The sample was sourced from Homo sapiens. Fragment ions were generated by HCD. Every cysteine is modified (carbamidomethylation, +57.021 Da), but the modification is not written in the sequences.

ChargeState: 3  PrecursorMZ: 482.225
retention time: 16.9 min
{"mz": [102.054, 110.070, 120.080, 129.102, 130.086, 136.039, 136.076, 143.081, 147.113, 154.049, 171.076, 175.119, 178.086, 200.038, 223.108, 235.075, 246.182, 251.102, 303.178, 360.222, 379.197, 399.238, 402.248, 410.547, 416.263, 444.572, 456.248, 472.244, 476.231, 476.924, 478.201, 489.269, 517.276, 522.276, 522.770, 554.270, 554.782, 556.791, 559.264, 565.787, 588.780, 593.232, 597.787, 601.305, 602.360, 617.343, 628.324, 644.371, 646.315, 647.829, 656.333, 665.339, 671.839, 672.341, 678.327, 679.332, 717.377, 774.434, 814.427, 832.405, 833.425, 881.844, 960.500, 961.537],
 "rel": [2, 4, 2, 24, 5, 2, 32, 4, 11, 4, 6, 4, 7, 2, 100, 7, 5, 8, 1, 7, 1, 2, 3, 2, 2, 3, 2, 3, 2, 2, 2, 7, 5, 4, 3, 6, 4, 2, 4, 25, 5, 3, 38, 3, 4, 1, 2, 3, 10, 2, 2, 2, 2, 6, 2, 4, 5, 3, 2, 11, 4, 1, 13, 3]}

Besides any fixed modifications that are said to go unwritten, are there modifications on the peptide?
Yes. The peptide carries the following: oxidation on M4.

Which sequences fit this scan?
SYSM(ox)KDDLENVK (99%)

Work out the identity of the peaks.
y1 147.113
y2 246.182
y3 360.222
y4 489.269
y6 717.377
y7 832.405
y8 960.500
y9++ 554.270
y10++ 597.787
b2 251.102
y1-H2O 129.102
y1-NH3 130.086
y4-NH3 472.244
y9-CH4SO++ 522.276
y10-CH4SO++ 565.787
y10-H2O++ 588.780
a2 223.108
internal-SM(ox) 235.075
internal-LENV 456.248
E immonium 102.054
Y immonium 136.076